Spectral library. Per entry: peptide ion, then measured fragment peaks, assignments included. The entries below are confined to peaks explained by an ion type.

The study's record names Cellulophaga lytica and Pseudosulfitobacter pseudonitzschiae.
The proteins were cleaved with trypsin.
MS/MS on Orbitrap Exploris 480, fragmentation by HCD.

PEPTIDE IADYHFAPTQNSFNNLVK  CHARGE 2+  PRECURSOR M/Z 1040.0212
{110.071, 238} = imm(H),
{129.102, 182} = y1-H2O,
{246.182, 149} = y2,
{300.155, 138} = b3,
{301.129, 152} = int. YH,
{448.200, 116} = int. YHF,
{572.282, 376} = a5,
{587.352, 107} = y5,
{600.277, 503} = b5,
{719.355, 205} = a6,
{734.432, 112} = y6,
{747.347, 617} = b6,
{808.914, 229} = y14²⁺,
{818.386, 822} = b7,
{890.438, 124} = y15²⁺,
{890.941, 163} = y15²⁺ M+1,
{917.434, 136} = b16²⁺,
{935.494, 123} = y8,
{1016.495, 156} = b9,
{1031.519, 262} = prec-NH3²⁺,
{1244.638, 174} = y11-NH3,
{1261.652, 999} = y11,
{1332.693, 571} = y12,
{1479.759, 347} = y13
Certainty: 0.99

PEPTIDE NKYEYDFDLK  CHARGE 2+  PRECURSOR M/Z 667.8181
{120.081, 52} = imm(F),
{129.102, 685} = y1-H2O,
{130.086, 101} = y1-NH3,
{136.076, 43} = imm(Y),
{147.113, 231} = y1,
{225.135, 87} = b2-H2O,
{226.119, 375} = b2-NH3,
{243.145, 228} = b2,
{260.197, 485} = y2,
{293.113, 60} = int. YE,
{375.223, 99} = y3,
{378.128, 49} = int. DFD,
{388.197, 85} = b3-H2O,
{389.180, 78} = b3-NH3,
{406.208, 190} = b3,
{522.292, 226} = y4,
{535.251, 85} = b4,
{541.193, 90} = int. YDFD,
{571.204, 48} = int. YEYD,
{610.795, 178} = y9²⁺,
{637.319, 106} = y5,
{659.303, 151} = prec-NH3²⁺,
{800.382, 261} = y6,
{813.341, 70} = b6,
{911.411, 74} = y7-H2O,
{929.425, 487} = y7,
{1058.409, 64} = b8-NH3,
{1074.482, 50} = y8-H2O,
{1075.432, 155} = b8,
{1092.489, 999} = y8
Certainty: 0.99

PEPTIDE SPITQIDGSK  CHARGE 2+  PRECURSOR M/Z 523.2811
{129.102, 229} = y1-H2O,
{130.086, 64} = y1-NH3,
{147.113, 141} = y1,
{157.097, 379} = a2,
{183.149, 160} = int. PI-CO,
{185.092, 298} = b2,
{211.144, 62} = int. PI,
{280.166, 54} = b3-H2O,
{291.166, 172} = y3,
{298.177, 82} = b3,
{406.191, 106} = y4,
{470.759, 70} = y9-H2O²⁺,
{479.764, 298} = y9²⁺,
{519.278, 150} = y5,
{629.329, 48} = y6-H2O,
{630.311, 86} = y6-NH3,
{647.337, 182} = y6,
{730.377, 48} = y7-H2O,
{748.384, 999} = y7,
{861.468, 435} = y8
Certainty: 0.99